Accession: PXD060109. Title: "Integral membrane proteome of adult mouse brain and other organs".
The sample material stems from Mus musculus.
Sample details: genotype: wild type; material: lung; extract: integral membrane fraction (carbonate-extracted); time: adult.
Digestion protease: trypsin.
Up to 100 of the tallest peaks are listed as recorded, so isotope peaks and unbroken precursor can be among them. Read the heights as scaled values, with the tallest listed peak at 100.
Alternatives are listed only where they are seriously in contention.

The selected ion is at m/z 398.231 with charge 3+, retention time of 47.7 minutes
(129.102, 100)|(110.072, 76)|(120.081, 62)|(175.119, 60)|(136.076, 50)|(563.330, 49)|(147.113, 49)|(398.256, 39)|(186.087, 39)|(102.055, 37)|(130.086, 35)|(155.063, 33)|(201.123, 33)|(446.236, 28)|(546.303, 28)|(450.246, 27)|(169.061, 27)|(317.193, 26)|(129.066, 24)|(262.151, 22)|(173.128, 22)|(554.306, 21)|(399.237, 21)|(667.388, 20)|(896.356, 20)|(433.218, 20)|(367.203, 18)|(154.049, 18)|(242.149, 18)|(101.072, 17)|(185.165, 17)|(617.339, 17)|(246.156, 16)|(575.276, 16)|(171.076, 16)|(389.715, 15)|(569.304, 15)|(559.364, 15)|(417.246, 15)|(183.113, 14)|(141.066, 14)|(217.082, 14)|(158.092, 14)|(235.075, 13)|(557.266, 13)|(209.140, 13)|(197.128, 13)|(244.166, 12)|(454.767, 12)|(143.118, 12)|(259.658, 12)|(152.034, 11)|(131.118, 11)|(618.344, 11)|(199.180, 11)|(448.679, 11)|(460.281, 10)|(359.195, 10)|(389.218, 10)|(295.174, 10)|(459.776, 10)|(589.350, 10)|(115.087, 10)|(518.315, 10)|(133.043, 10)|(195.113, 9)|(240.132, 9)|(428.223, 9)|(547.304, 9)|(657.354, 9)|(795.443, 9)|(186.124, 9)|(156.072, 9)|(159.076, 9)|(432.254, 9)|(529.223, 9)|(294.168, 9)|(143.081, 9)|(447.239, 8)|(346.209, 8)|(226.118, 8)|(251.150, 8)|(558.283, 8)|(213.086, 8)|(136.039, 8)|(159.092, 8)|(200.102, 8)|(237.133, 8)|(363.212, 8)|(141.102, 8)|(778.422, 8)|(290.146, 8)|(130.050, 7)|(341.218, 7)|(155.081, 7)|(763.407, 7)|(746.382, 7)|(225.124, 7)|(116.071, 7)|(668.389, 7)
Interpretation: GQVLQLHAGAAK [confident]
Modified residues: none
Chemical formula: C52H89N17O15
Intensity explained: 31%
Backbone bonds with an ion: 8 of 11
Protein match: Peroxisomal 2,4-dienoyl-CoA reductase [(3E)-enoyl-CoA-producing] (Decr2, Q9WV68)
Position in protein: 171-182
Taxon: Mus musculus
Neutral mass: 1191.671 Da
Fragment assignments:
* 129.102 = y1-H2O
* 110.072 = imm(H)
* 147.113 = y1
* 186.087 = b2
* 130.086 = y1-NH3
* 201.123 = y2-NH3
* 450.246 = internal QLHA
* 169.061 = b2-NH3
* 554.306 = y6
* 667.388 = y7
* 101.072 = imm(Q)
* 389.715 = y8-NH3 2+
* 417.246 = y5
* 158.092 = a2
* 454.767 = y9 2+
* 795.443 = y8
* 346.209 = y4
* 200.102 = internal AGA
* 778.422 = y8-NH3
* 341.218 = internal QVL
* 668.389 = y7 13C
Apparently also in the isolation window: FRELAEEAAR, charge 3, m/z 397.88; its peaks: y1 175.119, y2 246.156, y3 317.193, b3 433.218, y4 446.236, b4 546.303, y5 575.276, b5 617.339, b6 746.382